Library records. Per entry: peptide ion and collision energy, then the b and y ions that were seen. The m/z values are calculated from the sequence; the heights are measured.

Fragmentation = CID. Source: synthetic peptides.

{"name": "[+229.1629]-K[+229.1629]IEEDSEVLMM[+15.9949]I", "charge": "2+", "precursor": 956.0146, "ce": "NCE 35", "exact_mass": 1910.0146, "msms": [[279.137,3,"y_2"],[410.178,7,"y_3"],[523.262,4,"y_4"],[580.832,4,"b_6(2+)"],[587.428,5,"b_1"],[622.330,3,"y_5"],[645.353,25,"b_7(2+)"],[694.887,64,"b_8(2+)"],[700.512,5,"b_2"],[751.373,93,"y_6"],[816.950,88,"b_10(2+)"],[829.555,8,"b_3"],[838.405,4,"y_7"],[890.467,100,"b_11(2+)"],[1073.624,19,"b_5"],[1082.474,1,"y_9"],[1160.656,2,"b_6"],[1289.699,11,"b_7"],[1388.767,24,"b_8"],[1501.851,23,"b_9"],[1632.892,13,"b_10"]]}

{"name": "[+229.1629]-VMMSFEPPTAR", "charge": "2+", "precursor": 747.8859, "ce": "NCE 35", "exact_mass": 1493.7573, "msms": [[329.239,10,"b_1"],[444.257,1,"y_4"],[460.279,11,"b_2"],[541.309,100,"y_5"],[591.320,10,"b_3"],[670.352,3,"y_6"],[678.352,9,"b_4"],[817.420,4,"y_7"],[825.420,11,"b_5"],[904.452,10,"y_8"],[954.463,99,"b_6"],[1035.493,9,"y_9"],[1051.515,2,"b_7"],[1166.533,20,"y_10"],[1249.616,1,"b_9"],[1320.653,2,"b_10"]]}

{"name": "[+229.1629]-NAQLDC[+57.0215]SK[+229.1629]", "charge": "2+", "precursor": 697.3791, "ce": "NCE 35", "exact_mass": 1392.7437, "msms": [[344.213,20,"b_1"],[369.686,2,"y_4(2+)"],[376.276,18,"y_1"],[415.250,21,"b_2"],[426.228,2,"y_5(2+)"],[463.308,7,"y_2"],[525.776,5,"y_7(2+)"],[543.309,36,"b_3"],[623.338,100,"y_3"],[656.393,18,"b_4"],[738.365,35,"y_4"],[771.420,91,"b_5"],[851.449,30,"y_5"],[931.451,4,"b_6"],[979.508,16,"y_6"],[1018.482,2,"b_7"],[1050.545,21,"y_7"]]}

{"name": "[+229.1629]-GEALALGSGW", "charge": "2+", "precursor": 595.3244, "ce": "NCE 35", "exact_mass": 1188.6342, "msms": [[205.097,19,"y_1"],[262.119,23,"y_2"],[287.192,1,"b_1"],[349.151,11,"y_3"],[406.172,64,"y_4"],[416.234,6,"b_2"],[487.271,15,"b_3"],[519.256,48,"y_5"],[590.293,3,"y_6"],[600.355,8,"b_4"],[671.393,55,"b_5"],[703.377,5,"y_7"],[774.414,2,"y_8"],[784.477,100,"b_6"],[841.498,19,"b_7"],[928.530,37,"b_8"],[985.552,45,"b_9"]]}

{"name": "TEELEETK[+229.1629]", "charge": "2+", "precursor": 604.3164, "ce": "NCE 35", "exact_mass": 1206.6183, "msms": [[231.098,20,"b_2"],[360.140,28,"b_3"],[368.208,7,"y_4(2+)"],[376.276,100,"y_1"],[424.750,16,"y_5(2+)"],[473.224,35,"b_4"],[477.323,73,"y_2"],[489.271,33,"y_6(2+)"],[553.793,24,"y_7(2+)"],[731.309,42,"b_6"],[735.409,65,"y_4"],[832.357,34,"b_7"],[848.493,57,"y_5"],[977.535,23,"y_6"]]}

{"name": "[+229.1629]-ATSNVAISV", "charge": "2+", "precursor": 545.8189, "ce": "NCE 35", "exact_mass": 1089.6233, "msms": [[205.118,39,"y_2"],[318.202,9,"y_3"],[389.239,6,"y_4"],[402.255,2,"b_2"],[488.308,19,"y_5"],[489.287,2,"b_3"],[702.398,11,"b_5"],[773.435,48,"b_6"],[886.520,100,"b_7"]]}

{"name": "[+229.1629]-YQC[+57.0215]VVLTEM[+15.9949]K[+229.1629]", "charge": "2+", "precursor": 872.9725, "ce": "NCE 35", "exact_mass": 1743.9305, "msms": [[393.234,50,"b_1"],[753.401,50,"y_4"],[780.391,100,"b_4"],[879.460,50,"b_5"],[965.554,50,"y_6"],[992.544,100,"b_6"],[1222.634,50,"b_8"]]}

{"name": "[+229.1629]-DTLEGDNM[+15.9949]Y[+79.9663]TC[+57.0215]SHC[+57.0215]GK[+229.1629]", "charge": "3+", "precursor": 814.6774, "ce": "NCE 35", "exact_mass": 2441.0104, "msms": [[345.197,19,"b_1"],[365.697,16,"y_4(2+)"],[376.276,20,"y_1"],[409.213,9,"y_5(2+)"],[433.297,39,"y_2"],[446.245,10,"b_2"],[489.228,15,"y_6(2+)"],[539.752,24,"y_7(2+)"],[559.329,15,"b_3"],[593.328,85,"y_3"],[661.267,26,"y_8(2+)"],[688.371,48,"b_4"],[730.387,42,"y_4"],[734.785,25,"y_9(2+)"],[745.393,21,"b_5"],[791.806,100,"y_10(2+)"],[817.419,7,"y_5"],[849.320,12,"y_11(2+)"],[860.420,80,"b_6"],[877.830,37,"y_12(2+)"],[925.352,20,"b_13(2+)"],[942.352,10,"y_13(2+)"],[974.463,23,"b_7"],[977.449,17,"y_6"],[998.894,11,"y_14(2+)"],[1005.368,22,"b_14(2+)"],[1033.878,14,"b_15(2+)"],[1049.418,26,"y_15(2+)"],[1078.497,15,"y_7"],[1121.498,13,"b_8"],[1321.527,3,"y_8"],[1364.528,4,"b_9"],[1465.576,2,"b_10"],[1625.606,3,"b_11"],[1712.638,2,"b_12"]]}

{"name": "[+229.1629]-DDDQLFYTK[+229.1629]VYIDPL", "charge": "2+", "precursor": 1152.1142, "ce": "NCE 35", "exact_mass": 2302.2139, "msms": [[460.224,1,"b_2"],[575.251,5,"b_3"],[792.919,4,"b_9(2+)"],[816.394,1,"b_5"],[842.453,8,"b_10(2+)"],[923.985,14,"b_11(2+)"],[963.462,3,"b_6"],[980.019,1,"y_14(2+)"],[980.527,11,"b_12(2+)"],[1038.041,100,"b_13(2+)"],[1076.655,1,"y_7"],[1086.567,1,"b_14(2+)"],[1126.525,1,"b_7"],[1728.977,1,"y_12"]]}

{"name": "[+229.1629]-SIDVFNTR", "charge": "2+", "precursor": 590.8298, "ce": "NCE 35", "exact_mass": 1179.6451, "msms": [[175.119,2,"y_1"],[276.167,2,"y_2"],[317.202,8,"b_1"],[390.210,2,"y_3"],[430.286,6,"b_2"],[537.278,4,"y_4"],[545.313,96,"b_3"],[636.346,100,"y_5"],[644.382,23,"b_4"],[751.373,10,"y_6"],[791.450,19,"b_5"],[864.457,8,"y_7"],[905.493,13,"b_6"],[1006.541,8,"b_7"]]}